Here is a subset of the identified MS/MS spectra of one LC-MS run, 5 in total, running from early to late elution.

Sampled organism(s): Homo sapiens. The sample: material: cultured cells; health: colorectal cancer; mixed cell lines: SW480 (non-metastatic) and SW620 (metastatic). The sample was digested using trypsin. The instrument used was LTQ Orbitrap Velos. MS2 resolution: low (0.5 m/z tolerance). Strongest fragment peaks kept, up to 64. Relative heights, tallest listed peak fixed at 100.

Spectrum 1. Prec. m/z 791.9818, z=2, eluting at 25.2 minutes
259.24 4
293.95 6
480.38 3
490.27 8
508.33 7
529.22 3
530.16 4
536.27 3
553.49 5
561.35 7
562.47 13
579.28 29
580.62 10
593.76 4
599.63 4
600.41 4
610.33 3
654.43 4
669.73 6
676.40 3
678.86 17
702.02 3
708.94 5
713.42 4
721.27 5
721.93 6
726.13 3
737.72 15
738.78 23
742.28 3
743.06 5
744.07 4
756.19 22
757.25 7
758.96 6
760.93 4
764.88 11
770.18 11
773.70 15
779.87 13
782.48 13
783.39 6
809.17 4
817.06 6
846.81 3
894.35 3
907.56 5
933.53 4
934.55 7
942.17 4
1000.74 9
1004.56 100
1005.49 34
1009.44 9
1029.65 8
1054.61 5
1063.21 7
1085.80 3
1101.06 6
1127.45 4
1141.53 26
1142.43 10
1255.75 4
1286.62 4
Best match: VKTLHPAVHAGILAR
Estimated confidence: 0.99
Mods: none | Formula: C72H123N23O17 | Calculated mass: 1581.9467 Da | Matched intensity: 40% | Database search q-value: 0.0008 | Protein match: Bifunctional purine biosynthesis protein ATIC (ATIC, P31939) | Neutral mass: 1581.949 Da | Order taken from the database: V1-K2, T3-L4, A7-A10, G11-R15
Annotated peaks:
529.22,y5
561.35,b5-H2O
579.28,b5
676.40,b6
678.86,y13^2
907.56,y9
1004.56,y10
1005.49,y10 isotope
1054.61,b10
1141.53,y11
1142.43,y11 isotope

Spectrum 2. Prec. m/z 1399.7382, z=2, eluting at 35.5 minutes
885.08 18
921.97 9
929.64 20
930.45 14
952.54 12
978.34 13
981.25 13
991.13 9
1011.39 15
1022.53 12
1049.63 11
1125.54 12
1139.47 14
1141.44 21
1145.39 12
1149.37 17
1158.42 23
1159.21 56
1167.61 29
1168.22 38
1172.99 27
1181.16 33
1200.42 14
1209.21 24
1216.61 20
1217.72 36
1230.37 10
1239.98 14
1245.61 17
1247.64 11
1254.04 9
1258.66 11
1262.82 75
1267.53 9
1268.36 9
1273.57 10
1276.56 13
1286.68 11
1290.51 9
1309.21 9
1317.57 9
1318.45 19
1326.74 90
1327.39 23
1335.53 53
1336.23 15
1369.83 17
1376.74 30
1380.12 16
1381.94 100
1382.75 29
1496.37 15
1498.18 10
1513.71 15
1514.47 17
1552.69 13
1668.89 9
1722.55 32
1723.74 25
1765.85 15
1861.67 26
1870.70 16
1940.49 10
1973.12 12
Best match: VHLDKAQQNNVEHKVETFSGVYKK
Estimated confidence: 0.90
Mods: none | Formula: C124H196N36O38 | Calculated mass: 2797.4511 Da | Matched intensity: 23% | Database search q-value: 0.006 | Protein match: Small ribosomal subunit protein eS7 (RPS7, P62081) | Neutral mass: 2797.462 Da | Order taken from the database: V1-D4, K5-V11, K14-E16, T17-V21
Annotated peaks:
929.64,y8
930.45,y8 isotope
1167.61,y20^2
1181.16,b21^2
1247.64,b11
1262.82,b22^2
1326.74,b23^2
1376.74,b12
1513.71,b13

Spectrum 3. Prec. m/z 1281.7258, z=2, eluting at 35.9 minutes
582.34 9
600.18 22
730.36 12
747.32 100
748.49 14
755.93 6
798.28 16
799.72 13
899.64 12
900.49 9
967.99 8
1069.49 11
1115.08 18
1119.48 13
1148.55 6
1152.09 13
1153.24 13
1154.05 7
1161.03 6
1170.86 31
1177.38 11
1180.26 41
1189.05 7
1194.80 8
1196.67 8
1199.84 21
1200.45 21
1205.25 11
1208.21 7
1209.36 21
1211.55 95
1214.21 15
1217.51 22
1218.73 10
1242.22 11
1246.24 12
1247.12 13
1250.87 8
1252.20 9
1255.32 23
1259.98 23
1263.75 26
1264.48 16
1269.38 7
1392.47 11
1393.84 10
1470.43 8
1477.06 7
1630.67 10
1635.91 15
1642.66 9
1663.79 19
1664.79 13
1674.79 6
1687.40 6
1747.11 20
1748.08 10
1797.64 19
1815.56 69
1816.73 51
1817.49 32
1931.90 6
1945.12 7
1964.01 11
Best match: LKHRPDGKYVVVTGITPTPLGEGK
Estimated confidence: 0.99
Mods: none | Formula: C116H192N32O33 | Calculated mass: 2561.4330 Da | Matched intensity: 26% | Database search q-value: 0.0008 | Protein match: C-1-tetrahydrofolate synthase, cytoplasmic (MTHFD1, P11586) | Neutral mass: 2561.437 Da | Order taken from the database: L1-K2, H3-D6, G7-K8, Y9-T13, G14-I15, P17-T18, P19-E22, G23-K24
Annotated peaks:
600.18,y6
730.36,b6-NH3
747.32,b6
748.49,b6 isotope
798.28,y8
1069.49,y11
1152.09,y22-H2O^2
1161.03,y22^2
1177.38,b10-NH3
1180.26,b22^2
1630.67,y16
1663.79,b15
1664.79,b15 isotope
1945.12,b18-H2O

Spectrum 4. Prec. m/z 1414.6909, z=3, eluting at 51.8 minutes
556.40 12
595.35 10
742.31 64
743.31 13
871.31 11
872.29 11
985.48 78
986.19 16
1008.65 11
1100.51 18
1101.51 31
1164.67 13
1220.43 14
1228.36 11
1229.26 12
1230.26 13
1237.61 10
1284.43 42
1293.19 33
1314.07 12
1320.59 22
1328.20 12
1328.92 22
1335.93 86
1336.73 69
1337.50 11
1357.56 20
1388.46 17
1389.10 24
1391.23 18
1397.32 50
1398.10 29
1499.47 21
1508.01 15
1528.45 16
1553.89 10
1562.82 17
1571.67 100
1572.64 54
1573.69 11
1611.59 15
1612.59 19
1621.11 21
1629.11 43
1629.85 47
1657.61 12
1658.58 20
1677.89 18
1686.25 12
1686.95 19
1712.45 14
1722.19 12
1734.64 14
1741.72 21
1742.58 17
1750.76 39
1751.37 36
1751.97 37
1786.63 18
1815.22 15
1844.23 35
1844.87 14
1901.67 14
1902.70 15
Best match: FHRDADETKEWIEEKNQALNTDNYGHDLASVQALQR
Estimated confidence: 0.90
Mods: none | Formula: C182H277N55O63 | Calculated mass: 4241.0162 Da | Matched intensity: 38% | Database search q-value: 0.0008 | Protein match: Spectrin alpha chain, non-erythrocytic 1 (SPTAN1, Q13813) | Neutral mass: 4241.051 Da | Order taken from the database: F1-D4, A5-D6, T8-I12, N16-D22, N23-G25, H26-D27, A29-R36
Annotated peaks:
742.31,b6
743.31,b6 isotope
871.31,b7
872.29,y8
985.48,y9
1100.51,y10 or b9
1164.67,y21^2
1228.36,b20^2 or y22^2
1237.61,y11
1293.19,y23^2
1314.07,b34^3 or y34-H2O^3
1335.93,b22^2
1357.56,y24^2
1528.45,b12
1562.82,b26-H2O^2 or y27-H2O^2
1629.11,b27^2
1657.61,b13
1686.25,y29^2 or b28^2
1712.45,b29-H2O^2
1750.76,y30^2
1786.63,b14
1844.23,y32^2
1901.67,y33^2 or y17

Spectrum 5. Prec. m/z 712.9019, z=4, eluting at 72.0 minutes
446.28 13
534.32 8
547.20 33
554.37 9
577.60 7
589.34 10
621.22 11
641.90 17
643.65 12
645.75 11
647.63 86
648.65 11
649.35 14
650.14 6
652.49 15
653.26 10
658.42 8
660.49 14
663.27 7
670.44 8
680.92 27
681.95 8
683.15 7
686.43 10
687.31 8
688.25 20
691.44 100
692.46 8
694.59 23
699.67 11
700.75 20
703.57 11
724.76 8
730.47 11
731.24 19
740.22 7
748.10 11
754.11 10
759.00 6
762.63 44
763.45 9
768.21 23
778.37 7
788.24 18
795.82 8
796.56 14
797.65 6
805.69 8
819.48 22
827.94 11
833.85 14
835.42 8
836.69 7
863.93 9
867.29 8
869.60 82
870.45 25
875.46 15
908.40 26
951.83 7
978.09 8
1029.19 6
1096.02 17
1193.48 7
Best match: ELPLRLADFGVLHRNELSGALTGLTR
Estimated confidence: 0.99
Mods: none | Formula: C126H210N38O37 | Calculated mass: 2847.5719 Da | Matched intensity: 32% | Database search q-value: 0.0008 | Protein match: Threonine--tRNA ligase 1, cytoplasmic (TARS1, P26639) | Neutral mass: 2847.578 Da | Order taken from the database: E1-D8, F9-V11, R14-L17, G23-R26
Annotated peaks:
446.28,y4
547.20,y5
647.63,y18^3
660.49,y6
694.59,y13^2
731.24,y7
762.63,y14^2
768.21,b21^3
788.24,y8
819.48,y15^2
875.46,y9
908.40,b8